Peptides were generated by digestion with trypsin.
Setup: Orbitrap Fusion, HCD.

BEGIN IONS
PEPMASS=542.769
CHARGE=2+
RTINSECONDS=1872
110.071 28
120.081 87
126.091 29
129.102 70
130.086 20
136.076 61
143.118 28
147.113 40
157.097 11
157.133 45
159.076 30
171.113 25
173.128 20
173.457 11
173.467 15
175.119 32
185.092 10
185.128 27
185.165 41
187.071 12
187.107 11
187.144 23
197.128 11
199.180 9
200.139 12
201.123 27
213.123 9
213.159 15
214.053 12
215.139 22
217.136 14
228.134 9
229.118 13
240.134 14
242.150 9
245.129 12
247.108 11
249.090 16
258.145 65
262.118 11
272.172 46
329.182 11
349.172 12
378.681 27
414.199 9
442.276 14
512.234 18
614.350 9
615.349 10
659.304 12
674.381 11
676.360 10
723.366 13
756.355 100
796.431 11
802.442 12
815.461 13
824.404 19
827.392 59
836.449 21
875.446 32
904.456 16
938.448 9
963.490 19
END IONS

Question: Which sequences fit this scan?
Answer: SGIAPFYSDK, probability 99%

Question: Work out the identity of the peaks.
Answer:
  756.355 y(6)
  120.081 immonium F
  129.102 y(1)-18
  258.145 b(3)
  136.076 immonium Y
  827.392 y(7)
  147.113 y(1)
  378.681 y(6)(2+)
  130.086 y(1)-17
  512.234 y(4)
  240.134 b(3)-18
  659.304 y(5)
  349.172 y(3)
  329.182 b(4)
  414.199 y(7)(2+)
  242.150 internal GIA